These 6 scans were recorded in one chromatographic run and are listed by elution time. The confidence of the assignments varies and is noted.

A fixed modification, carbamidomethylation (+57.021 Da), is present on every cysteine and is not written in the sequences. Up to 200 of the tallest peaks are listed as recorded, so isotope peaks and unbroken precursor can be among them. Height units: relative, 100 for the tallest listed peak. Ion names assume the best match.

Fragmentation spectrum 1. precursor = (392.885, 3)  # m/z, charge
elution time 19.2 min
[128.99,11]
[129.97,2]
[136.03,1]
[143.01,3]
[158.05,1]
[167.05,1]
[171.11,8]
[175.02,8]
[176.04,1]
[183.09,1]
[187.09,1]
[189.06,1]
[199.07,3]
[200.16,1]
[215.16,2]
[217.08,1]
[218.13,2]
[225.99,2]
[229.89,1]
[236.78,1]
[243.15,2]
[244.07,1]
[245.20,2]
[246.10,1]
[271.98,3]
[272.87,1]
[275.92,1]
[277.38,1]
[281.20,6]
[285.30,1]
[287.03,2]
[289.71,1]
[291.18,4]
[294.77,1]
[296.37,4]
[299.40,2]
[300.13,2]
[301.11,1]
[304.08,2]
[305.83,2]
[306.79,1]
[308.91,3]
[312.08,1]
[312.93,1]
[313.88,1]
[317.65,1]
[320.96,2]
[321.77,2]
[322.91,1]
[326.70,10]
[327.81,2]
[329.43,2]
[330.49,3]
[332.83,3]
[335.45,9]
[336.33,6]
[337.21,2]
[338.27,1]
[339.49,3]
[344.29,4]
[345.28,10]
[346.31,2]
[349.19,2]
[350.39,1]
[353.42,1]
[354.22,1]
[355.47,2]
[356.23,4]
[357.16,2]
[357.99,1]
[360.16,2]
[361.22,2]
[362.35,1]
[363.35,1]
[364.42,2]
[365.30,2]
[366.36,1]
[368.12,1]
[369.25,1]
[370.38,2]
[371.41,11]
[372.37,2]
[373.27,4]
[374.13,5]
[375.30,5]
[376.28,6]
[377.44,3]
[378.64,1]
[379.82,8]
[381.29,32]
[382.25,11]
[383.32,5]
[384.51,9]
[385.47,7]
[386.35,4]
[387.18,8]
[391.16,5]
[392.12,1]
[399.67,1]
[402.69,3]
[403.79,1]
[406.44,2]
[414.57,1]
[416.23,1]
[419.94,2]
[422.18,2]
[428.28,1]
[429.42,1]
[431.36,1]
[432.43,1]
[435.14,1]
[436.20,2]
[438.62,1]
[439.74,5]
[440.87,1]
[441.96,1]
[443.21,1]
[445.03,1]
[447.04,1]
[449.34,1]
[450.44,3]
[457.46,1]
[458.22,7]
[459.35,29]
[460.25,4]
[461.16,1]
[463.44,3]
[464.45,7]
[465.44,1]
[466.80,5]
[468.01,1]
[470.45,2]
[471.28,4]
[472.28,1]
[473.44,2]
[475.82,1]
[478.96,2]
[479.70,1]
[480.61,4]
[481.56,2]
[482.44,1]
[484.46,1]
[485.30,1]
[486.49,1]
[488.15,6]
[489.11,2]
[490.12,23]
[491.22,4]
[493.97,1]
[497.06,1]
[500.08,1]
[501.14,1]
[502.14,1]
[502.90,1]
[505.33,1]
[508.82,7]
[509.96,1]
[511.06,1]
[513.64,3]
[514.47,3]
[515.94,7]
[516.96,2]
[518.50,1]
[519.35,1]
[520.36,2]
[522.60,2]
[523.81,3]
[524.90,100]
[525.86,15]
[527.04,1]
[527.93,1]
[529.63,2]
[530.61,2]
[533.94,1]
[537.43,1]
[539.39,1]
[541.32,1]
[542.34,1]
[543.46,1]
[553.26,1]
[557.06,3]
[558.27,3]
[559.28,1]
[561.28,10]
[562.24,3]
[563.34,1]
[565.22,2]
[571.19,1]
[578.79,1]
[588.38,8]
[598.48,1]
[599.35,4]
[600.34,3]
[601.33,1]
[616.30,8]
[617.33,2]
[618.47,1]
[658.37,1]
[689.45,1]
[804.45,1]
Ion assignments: {"175.02": "y1", "304.08": "y2", "490.12": "y4", "561.28": "y5", "459.35": "y8++", "524.90": "y9++", "488.15": "b4", "616.30": "b5", "345.28": "y6++ or a3", "489.11": "b4 isotope", "491.22": "y4 isotope", "562.24": "y5 isotope", "617.33": "b5 isotope"}
Ranking:
1. KMLDKAVSER	near certain, 99%

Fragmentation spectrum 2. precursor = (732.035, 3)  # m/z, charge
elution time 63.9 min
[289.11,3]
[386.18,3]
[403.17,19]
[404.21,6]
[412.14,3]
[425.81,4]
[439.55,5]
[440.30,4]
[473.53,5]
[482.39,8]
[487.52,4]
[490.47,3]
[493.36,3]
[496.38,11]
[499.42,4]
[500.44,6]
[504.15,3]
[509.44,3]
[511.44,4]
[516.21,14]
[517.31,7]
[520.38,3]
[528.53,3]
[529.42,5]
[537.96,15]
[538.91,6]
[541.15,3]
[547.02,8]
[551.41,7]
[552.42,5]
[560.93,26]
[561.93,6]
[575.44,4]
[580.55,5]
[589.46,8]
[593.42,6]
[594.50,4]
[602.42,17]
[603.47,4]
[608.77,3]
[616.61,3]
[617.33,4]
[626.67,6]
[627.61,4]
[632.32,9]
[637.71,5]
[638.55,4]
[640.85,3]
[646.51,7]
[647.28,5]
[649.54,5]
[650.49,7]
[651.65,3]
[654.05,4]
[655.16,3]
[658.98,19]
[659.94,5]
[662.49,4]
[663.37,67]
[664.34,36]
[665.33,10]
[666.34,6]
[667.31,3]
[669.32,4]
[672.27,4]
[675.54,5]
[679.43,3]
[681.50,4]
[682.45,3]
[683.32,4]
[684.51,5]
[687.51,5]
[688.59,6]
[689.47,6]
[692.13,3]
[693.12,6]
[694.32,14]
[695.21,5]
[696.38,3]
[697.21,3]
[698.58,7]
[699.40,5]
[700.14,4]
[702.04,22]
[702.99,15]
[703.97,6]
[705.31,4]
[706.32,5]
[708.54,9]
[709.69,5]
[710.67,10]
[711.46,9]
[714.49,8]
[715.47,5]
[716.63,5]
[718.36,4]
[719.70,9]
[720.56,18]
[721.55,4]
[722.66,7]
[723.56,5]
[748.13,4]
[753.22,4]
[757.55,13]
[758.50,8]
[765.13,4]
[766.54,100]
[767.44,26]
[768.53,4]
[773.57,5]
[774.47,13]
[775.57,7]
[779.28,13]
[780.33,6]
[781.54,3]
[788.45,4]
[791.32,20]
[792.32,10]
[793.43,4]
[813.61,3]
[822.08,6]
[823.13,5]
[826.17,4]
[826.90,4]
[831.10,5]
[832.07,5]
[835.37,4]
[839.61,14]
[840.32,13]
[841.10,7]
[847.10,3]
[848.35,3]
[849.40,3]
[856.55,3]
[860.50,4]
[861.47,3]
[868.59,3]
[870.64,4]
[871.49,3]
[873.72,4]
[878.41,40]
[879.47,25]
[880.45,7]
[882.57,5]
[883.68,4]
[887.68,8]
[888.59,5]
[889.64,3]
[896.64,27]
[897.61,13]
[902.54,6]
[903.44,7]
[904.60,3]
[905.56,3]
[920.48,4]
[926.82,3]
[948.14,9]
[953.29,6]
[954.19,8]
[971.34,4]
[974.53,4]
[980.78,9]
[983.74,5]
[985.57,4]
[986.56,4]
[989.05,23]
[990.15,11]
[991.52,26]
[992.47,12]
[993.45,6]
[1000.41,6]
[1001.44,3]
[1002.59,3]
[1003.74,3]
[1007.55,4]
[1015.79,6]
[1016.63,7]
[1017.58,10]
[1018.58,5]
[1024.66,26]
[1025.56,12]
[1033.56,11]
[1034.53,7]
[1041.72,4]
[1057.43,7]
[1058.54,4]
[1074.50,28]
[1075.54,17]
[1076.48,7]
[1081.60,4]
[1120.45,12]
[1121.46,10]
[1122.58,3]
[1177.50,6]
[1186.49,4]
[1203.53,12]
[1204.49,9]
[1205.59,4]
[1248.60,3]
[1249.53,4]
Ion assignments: no ion series assigned
Ranking: unknown

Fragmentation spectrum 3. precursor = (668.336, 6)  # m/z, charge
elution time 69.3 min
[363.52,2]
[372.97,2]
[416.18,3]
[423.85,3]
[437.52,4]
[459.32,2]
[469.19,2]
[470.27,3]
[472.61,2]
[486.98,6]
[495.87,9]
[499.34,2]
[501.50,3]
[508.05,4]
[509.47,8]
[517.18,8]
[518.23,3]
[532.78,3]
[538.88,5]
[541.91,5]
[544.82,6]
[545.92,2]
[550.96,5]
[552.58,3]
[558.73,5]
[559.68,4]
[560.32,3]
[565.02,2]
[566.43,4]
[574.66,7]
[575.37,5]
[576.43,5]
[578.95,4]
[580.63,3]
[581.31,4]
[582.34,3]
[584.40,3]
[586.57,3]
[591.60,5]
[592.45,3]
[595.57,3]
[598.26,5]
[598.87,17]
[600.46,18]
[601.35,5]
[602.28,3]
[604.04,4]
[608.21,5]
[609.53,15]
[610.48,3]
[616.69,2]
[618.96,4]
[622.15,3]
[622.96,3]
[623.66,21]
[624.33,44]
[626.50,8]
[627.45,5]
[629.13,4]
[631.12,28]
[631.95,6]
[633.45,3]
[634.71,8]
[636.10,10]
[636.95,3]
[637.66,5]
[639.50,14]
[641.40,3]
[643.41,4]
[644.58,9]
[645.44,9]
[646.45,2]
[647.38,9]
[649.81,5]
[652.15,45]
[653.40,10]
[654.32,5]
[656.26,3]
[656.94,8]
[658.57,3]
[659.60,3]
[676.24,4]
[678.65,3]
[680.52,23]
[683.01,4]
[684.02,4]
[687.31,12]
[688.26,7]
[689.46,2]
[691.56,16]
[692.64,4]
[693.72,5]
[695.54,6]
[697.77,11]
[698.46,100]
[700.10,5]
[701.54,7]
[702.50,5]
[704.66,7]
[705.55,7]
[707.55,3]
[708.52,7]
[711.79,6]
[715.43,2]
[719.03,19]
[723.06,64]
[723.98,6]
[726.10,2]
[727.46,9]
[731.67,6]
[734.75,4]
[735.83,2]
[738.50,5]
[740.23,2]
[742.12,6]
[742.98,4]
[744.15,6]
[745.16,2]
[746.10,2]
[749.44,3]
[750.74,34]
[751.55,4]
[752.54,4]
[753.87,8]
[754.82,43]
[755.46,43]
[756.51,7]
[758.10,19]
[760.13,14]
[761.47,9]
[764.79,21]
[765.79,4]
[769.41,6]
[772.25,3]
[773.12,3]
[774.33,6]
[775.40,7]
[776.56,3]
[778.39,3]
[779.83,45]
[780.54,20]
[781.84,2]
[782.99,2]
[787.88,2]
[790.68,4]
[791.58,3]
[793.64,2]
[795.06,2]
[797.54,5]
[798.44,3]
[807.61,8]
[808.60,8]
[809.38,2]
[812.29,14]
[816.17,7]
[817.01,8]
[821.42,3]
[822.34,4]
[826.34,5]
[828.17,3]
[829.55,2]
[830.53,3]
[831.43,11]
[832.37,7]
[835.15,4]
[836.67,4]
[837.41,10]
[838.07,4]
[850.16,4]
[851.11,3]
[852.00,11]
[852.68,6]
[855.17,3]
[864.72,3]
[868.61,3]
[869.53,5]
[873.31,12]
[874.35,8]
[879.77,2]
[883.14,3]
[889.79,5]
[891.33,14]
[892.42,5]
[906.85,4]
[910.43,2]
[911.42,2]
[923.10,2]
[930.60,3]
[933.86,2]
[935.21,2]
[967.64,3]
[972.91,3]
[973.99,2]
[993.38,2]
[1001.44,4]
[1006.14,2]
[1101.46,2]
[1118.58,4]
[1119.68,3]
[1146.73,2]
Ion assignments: {"831.43": "y21+++", "416.18": "b4", "517.18": "b5", "891.33": "b9", "761.47": "y6-H2O", "873.31": "b9-H2O", "892.42": "b9 isotope"}
Ranking:
1. DANDTGSTEVQVALLTAQINHLQGHFAEHKKDHHSR	long shot, 30%
2. anything else	likely, 70%

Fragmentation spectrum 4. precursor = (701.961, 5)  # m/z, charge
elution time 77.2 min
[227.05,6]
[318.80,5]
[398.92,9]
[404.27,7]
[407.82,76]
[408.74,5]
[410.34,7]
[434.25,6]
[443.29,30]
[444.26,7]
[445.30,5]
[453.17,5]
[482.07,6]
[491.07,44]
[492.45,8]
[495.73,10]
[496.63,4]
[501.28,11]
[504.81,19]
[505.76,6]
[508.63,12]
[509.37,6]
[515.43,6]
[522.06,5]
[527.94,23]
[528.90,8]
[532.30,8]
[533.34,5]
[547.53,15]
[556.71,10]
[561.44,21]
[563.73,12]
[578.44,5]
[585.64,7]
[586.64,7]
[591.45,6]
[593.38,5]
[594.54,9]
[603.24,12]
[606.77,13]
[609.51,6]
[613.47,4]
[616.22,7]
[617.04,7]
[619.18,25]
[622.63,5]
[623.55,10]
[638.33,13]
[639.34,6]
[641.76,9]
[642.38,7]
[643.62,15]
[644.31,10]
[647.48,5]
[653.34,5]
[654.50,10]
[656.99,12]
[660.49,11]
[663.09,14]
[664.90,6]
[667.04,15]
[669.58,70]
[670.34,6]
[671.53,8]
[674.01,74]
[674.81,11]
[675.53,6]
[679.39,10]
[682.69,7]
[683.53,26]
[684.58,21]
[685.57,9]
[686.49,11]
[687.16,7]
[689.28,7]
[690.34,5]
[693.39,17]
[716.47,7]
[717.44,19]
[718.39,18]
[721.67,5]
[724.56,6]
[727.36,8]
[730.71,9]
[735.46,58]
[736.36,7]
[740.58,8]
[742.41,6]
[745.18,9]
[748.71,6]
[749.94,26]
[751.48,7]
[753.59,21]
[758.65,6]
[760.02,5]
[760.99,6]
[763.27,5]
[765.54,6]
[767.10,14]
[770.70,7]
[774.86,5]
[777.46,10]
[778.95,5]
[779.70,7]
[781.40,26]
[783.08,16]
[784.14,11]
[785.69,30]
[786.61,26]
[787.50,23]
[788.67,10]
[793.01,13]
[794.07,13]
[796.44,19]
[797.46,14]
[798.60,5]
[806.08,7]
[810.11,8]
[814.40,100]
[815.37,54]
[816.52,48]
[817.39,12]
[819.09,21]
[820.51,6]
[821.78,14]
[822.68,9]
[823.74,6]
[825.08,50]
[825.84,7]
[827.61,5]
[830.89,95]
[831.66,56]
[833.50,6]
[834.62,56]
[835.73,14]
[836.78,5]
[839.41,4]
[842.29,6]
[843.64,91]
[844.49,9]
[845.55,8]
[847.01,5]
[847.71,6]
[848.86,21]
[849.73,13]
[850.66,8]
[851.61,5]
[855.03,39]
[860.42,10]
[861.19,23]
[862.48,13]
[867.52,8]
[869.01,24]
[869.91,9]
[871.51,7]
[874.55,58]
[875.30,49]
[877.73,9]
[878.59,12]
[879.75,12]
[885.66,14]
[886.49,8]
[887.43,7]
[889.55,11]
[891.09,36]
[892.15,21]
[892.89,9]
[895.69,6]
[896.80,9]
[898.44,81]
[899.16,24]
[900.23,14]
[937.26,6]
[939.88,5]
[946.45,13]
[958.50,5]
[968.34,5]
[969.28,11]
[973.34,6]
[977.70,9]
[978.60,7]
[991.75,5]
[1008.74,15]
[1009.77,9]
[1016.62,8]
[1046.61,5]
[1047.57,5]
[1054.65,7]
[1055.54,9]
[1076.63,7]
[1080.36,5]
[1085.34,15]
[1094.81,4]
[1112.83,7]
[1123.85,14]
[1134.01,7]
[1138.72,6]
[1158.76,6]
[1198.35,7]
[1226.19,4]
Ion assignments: no ion series assigned
Ranking: no reliable match

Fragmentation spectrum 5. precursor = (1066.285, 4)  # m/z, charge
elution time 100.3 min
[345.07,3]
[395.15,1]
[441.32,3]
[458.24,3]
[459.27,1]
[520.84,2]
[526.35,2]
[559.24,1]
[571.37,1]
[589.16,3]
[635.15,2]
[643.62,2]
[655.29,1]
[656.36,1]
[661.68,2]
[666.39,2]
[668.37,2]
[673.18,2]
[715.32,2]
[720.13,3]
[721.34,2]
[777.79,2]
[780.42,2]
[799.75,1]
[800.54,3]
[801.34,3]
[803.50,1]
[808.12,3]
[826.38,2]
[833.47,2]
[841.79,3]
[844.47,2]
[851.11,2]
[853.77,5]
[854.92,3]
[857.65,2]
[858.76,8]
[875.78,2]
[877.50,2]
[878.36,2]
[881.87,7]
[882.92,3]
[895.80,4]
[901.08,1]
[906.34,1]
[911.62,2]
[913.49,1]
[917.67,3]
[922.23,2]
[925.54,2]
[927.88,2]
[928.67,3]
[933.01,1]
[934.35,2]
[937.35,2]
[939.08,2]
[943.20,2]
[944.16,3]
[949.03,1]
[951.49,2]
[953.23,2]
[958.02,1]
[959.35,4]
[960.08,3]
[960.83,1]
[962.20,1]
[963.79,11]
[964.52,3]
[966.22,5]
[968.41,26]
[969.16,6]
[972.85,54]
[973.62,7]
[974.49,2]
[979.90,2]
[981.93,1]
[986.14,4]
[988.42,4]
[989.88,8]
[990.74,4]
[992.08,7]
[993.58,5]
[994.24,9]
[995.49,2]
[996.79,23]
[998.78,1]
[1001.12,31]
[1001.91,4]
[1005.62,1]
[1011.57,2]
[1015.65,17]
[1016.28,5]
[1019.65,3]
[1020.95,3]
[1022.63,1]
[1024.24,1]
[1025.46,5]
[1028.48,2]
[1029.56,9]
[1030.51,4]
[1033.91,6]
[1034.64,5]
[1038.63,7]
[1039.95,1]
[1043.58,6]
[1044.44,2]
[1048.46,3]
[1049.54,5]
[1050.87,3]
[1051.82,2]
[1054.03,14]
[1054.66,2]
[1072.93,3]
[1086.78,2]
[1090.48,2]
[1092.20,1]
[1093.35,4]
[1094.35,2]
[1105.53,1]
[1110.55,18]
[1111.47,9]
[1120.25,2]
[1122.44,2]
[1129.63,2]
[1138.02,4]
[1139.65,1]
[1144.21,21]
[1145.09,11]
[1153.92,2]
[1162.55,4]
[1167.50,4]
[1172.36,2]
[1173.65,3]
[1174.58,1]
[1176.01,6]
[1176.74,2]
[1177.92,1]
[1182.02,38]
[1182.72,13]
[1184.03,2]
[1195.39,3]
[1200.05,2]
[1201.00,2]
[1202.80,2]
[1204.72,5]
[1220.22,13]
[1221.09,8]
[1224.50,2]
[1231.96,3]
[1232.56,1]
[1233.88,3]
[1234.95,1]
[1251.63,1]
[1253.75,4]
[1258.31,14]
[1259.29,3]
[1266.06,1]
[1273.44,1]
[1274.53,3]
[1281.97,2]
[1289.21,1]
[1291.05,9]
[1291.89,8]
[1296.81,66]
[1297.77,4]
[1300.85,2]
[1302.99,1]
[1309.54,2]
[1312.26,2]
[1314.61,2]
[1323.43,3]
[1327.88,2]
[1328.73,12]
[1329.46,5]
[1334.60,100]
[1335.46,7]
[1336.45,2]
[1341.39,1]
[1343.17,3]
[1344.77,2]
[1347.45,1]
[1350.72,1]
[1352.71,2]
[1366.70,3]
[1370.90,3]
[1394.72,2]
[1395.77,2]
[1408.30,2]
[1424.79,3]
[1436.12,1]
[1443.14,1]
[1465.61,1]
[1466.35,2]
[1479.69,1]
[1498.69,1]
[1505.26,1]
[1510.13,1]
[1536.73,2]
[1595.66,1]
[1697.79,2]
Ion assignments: no ion series assigned
Ranking: none found

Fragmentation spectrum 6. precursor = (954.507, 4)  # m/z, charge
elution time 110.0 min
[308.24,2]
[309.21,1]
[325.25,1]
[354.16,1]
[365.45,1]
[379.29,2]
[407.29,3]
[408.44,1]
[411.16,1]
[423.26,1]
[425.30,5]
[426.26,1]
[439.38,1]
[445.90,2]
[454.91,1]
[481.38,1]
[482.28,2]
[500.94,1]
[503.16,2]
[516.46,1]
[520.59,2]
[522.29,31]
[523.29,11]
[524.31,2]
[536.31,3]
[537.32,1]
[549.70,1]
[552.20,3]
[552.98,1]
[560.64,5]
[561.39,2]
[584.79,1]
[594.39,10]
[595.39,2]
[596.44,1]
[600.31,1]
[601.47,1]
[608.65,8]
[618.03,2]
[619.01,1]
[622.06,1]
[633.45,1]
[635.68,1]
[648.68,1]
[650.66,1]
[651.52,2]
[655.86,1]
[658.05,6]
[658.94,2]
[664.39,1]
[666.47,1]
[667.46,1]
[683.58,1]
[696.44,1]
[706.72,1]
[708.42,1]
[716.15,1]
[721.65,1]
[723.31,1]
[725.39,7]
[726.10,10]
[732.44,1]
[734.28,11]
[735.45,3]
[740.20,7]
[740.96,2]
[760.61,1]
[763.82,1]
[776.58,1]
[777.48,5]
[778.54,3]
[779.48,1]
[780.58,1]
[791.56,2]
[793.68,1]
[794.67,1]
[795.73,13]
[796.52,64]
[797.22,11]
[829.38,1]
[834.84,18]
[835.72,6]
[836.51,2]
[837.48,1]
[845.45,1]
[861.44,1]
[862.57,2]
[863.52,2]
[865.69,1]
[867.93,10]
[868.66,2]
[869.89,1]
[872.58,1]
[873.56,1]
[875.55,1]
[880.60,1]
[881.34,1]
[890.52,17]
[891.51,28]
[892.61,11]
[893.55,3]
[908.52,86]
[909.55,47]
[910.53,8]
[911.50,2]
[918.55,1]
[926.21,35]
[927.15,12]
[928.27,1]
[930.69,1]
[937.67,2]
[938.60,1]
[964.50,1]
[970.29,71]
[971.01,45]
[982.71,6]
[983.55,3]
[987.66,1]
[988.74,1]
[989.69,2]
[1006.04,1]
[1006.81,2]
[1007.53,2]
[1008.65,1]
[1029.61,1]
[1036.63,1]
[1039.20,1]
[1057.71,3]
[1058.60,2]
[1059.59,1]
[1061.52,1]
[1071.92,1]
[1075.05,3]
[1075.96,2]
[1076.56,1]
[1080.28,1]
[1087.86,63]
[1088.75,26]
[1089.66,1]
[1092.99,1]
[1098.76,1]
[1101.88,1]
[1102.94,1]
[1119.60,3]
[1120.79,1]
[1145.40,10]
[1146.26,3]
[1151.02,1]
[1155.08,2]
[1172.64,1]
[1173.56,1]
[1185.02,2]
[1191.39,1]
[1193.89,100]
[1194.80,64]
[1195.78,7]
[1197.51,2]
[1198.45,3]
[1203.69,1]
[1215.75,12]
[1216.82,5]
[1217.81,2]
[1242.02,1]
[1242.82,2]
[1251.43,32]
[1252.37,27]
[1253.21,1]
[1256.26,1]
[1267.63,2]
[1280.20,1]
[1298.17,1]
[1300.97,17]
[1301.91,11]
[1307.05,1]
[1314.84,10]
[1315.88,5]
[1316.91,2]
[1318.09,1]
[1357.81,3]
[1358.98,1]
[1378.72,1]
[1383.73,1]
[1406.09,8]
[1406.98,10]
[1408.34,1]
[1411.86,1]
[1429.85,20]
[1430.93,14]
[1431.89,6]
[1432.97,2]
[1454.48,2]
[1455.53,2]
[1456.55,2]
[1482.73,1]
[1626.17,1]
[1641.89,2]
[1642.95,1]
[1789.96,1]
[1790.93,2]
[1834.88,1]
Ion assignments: {"1119.60": "y10", "560.64": "y10++", "618.03": "y11++", "740.20": "y13++", "982.71": "y17++", "1087.86": "y19++", "1145.40": "y20++", "1193.89": "y21++", "796.52": "y21+++", "1251.43": "y22++", "834.84": "y22+++", "1300.97": "y23++", "1406.09": "y25++", "970.29": "y26+++", "594.39": "b7", "908.52": "b10", "1215.75": "b13", "1314.84": "b14", "1429.85": "b15", "777.48": "b9-H2O", "890.52": "b10-H2O", "891.51": "b10-NH3", "926.21": "y16++ or b19++", "595.39": "b7 isotope", "778.54": "b9-H2O isotope", "892.61": "b10-NH3 isotope", "909.55": "b10 isotope", "1120.79": "y10 isotope", "1216.82": "b13 isotope", "1315.88": "b14 isotope", "1430.93": "b15 isotope"}
Ranking:
1. LIAGPAANSLPPIVDPDPLIPCDLMDGRDAFLTLAR	near certain, 99%

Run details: Digestion enzyme: trypsin. Mass spectrometer LTQ Orbitrap Elite, fragmentation CID. Expect fragment mass errors of up to 0.5 m/z.